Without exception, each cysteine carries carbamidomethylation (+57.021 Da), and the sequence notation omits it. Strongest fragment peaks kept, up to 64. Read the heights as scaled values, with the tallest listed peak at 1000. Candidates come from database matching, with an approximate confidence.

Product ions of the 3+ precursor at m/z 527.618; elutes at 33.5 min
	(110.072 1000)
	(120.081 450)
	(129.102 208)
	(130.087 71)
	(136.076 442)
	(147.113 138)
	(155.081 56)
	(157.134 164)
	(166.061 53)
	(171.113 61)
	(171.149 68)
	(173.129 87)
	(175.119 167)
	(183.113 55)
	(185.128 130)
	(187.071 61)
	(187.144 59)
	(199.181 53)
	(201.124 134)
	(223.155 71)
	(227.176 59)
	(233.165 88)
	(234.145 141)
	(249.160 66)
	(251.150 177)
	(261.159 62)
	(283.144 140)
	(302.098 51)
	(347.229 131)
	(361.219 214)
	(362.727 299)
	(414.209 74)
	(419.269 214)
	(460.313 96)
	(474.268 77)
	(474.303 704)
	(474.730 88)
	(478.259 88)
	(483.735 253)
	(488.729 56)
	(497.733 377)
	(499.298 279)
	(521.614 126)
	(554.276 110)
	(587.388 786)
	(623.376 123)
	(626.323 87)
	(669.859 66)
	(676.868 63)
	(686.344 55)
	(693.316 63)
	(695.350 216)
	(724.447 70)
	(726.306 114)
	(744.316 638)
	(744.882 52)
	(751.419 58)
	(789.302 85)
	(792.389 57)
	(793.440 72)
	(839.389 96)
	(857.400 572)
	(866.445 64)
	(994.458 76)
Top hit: EVERDDLHLLVSR (high)
Modifications: none
Calculated monoisotopic mass: 1579.8318 Da
Protein's organism: Cupriavidus necator
Measured neutral mass: 1579.832 Da
Marked peaks: 110.07 [imm(H)], 175.12 [y1], 199.18 [int LL-CO], 201.12 [a2], 223.16 [int LH-CO], 227.18 [int LL], 251.15 [int LH], 361.22 [y3], 362.73 [y6^2], 419.27 [y7^2], 474.30 [y4], 488.73 [b8-H2O^2], 497.73 [b8^2], 521.61 [precursor-H2O^3], 554.28 [b9^2], 587.39 [y5], 676.87 [y11^2], 695.35 [b12-NH3^2], 724.45 [y6], 726.31 [b6-H2O], 744.32 [b6], 839.39 [b7-H2O], 857.40 [b7], 994.46 [b8]

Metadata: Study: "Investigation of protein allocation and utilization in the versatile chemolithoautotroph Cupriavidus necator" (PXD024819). Source organism: Cupriavidus necator H16. The enzyme used for digestion was trypsin. MS/MS on Q Exactive HF, fragmentation by HCD.